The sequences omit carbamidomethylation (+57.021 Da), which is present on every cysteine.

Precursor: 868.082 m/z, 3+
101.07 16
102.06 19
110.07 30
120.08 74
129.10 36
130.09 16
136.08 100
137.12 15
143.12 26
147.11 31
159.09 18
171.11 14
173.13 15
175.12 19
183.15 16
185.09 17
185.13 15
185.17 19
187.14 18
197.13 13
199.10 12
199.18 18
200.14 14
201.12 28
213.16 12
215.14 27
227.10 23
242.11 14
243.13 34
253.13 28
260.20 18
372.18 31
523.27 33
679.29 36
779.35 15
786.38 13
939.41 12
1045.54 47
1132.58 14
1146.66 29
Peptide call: DTSN[Deamidated]HFHVFVGDLSPEITTEDIK
Match confidence: 0.90
Alternatives: -
Backbone bonds with an ion: 5 of 22 | From protein: Nucleolysin TIAR (TIAL1, Q01085)
Fragment annotation: 102.06 immonium E; 110.07 immonium H; 120.08 immonium F; 129.10 y1-H2O; 130.09 y1-NH3; 147.11 y1; 260.20 y2; 523.27 y9^2; 679.29 b12^2; 779.35 b14^2; 1045.54 y9; 1132.58 y10

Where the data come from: In terms of species, the sample is from Homo sapiens. Recorded for this sample: material: FFPE prostate tissue; method: super-SILAC spike-in, SAX fractionation, Q Exactive. The digest was prepared with trypsin. The fragments were produced by HCD.